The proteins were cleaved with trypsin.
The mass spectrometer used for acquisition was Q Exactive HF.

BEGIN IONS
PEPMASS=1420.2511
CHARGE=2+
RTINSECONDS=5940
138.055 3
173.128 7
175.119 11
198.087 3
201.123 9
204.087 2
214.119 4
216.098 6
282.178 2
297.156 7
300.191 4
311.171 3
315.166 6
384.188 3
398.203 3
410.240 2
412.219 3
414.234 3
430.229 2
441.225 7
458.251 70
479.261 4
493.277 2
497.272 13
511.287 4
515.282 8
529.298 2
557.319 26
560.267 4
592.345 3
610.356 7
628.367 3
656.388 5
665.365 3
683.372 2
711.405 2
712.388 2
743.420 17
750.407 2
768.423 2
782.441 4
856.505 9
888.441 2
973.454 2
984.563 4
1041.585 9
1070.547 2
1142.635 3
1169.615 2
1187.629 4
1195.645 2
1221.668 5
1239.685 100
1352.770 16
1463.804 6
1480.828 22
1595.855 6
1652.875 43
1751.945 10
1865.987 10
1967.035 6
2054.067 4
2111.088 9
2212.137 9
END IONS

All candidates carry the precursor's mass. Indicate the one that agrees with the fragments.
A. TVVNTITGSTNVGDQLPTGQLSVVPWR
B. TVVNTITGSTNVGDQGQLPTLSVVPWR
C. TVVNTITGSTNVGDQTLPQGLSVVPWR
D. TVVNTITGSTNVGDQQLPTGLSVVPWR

Candidate A: TVVNTITGSTNVGDQLPTGQLSVVPWR. Match counts for b and y ions: 26 for A, 22 for B, 23 for C and 22 for D.

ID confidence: 0.99
Ions assigned: 175.119 -> y(1)+; 458.251 -> y(3)+; 557.319 -> y(4)+; 656.388 -> y(5)+; 743.420 -> y(6)+; 856.505 -> y(7)+; 984.563 -> y(8)+; 1041.585 -> y(9)+; 1142.635 -> y(10)+; 1239.685 -> y(11)+; 1352.770 -> y(12)+; 1480.828 -> y(13)+; 1595.855 -> y(14)+; 1652.875 -> y(15)+; 1751.945 -> y(16)+; 1865.987 -> y(17)+; 1967.035 -> y(18)+; 2054.067 -> y(19)+; 2111.088 -> y(20)+; 2212.137 -> y(21)+; 201.123 -> b(2)+; 300.191 -> b(3)+; 414.234 -> b(4)+; 515.282 -> b(5)+; 628.367 -> b(6)+; 1187.629 -> b(12)+; 441.225 -> y(3)-NH3+; 1221.668 -> y(11)-H2O+; 1463.804 -> y(13)-NH3+; 282.178 -> b(3)-H2O+; 497.272 -> b(5)-H2O+; 610.356 -> b(6)-H2O+; 711.405 -> b(7)-H2O+; 712.388 -> b(7)-NH3+; 768.423 -> b(8)-H2O+; 1070.547 -> b(11)-H2O+; 1169.615 -> b(12)-H2O+; 173.128 -> a(2)+; 198.087 -> int. NT-H2O; 214.119 -> int. VN; 216.098 -> int. NT; 297.156 -> int. VNT-H2O; 315.166 -> int. VNT; 384.188 -> int. PTGQ; 430.229 -> int. NTIT